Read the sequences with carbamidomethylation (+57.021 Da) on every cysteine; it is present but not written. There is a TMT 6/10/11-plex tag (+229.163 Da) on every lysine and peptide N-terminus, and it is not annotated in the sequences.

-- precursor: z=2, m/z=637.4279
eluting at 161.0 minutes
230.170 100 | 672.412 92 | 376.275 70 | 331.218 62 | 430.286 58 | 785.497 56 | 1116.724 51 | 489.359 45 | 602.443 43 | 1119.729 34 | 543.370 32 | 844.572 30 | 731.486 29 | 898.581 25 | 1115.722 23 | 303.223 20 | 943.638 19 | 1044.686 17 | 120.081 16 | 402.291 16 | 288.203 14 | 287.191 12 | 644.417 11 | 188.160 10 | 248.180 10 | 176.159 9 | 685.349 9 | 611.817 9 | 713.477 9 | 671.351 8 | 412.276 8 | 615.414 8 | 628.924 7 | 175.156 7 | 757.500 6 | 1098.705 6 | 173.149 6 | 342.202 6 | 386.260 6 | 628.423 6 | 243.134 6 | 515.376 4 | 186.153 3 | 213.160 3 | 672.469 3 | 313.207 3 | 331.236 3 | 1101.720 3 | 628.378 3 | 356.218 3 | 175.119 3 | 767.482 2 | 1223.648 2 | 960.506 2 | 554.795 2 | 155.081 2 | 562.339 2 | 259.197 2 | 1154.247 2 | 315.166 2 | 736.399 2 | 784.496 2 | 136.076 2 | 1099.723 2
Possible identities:
#1 TVLELIK: secure, 99%
Calculated mass: 1272.8423 Da; Precursor mass error: -0.8 ppm; Explained intensity: 72%; Observed mass: 1272.841 Da
Peak labels: internal-VL at 213.160, cleaved tag at 230.170, internal-LE at 243.134, a1 at 303.223, b1 at 331.218, internal-VLE at 342.202, internal-LEL at 356.218, y1 at 376.275, a2 at 402.291, b2-H2O at 412.276, b2 at 430.286, y2 at 489.359, a3 at 515.376, b3 at 543.370, y3 at 602.443, p-H2O++ at 628.423, p-H2O++ isotope at 628.924, a4 at 644.417, b4 at 672.412, y4-H2O at 713.477, y4 at 731.486, a5 at 757.500, b5-H2O at 767.482, b5 at 785.497, y5 at 844.572, b6 at 898.581, y6 at 943.638

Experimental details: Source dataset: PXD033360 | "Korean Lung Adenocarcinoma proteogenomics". This sample is of Homo sapiens origin. The proteins underwent trypsin digestion. Precursors were fragmented using HCD; instrument: Q Exactive.